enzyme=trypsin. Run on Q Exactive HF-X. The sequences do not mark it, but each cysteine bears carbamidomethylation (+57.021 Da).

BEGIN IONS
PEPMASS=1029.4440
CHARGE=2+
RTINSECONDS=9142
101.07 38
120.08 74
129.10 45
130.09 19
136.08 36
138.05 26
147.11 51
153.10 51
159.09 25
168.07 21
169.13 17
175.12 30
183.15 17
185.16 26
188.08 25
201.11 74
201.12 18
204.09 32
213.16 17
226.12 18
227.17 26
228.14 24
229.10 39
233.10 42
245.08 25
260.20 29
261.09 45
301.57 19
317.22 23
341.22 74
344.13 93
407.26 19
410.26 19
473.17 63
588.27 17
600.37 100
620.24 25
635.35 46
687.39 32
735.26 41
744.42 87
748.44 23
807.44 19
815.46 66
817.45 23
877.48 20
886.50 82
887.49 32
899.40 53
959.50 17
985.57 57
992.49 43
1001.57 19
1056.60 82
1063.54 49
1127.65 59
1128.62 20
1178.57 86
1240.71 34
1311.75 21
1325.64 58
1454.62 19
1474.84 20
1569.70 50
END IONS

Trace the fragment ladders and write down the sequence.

Precursor record: m/z 1029.4440 | charge 2+ | neutral mass 2056.873 Da.

Start at 19.018 (water plus a proton) and follow the y series from the C-terminus:
y1 147.11: +128.09 = K
y2 260.20: +113.09 = L/I
y3 407.26: +147.06 = F
y5 635.35: +228.09 = perhaps M + P, or N + N (order unknown)
y6 748.44: +113.09 = L/I
y7 877.48: +129.04 = E
y8 992.49: +115.01 = D
y9 1063.54: +71.05 = A
y10 1178.57: +115.03 = D
y11 1325.64: +147.07 = F
y13 1569.70: +244.06 = perhaps D + E (order unknown)
Delta (MH+ - last y): 488.18 = residues not identified by this step

Reading, N- to C-terminus: <gap 488.18><gap 244.06>FDADEL<gap 228.09>FLK (unresolved stretches are given as masses). Leu and Ile weigh the same, so both are written L.

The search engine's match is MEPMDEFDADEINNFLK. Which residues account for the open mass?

MEPM weighs 488.176, for the gap of 488.18.
DE weighs 244.070, for the gap of 244.06.
NN weighs 228.086, for the gap of 228.09.
Total: 2056.876 Da calculated, 2056.873 Da from the precursor.

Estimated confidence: firm
Peak identities:
imm F: 120.08
y1-H2O: 129.10
y1-NH3: 130.09
y1: 147.11
a2: 233.10
y2: 260.20
b2: 261.09
internal PMD: 344.13
y3: 407.26
internal EPMD: 473.17
internal PMDEF: 620.24
y5: 635.35
internal PMDEFD: 735.26
y6: 748.44
y7: 877.48
y15^2: 899.40
y8: 992.49
y9: 1063.54
y10: 1178.57
y11: 1325.64
y13: 1569.70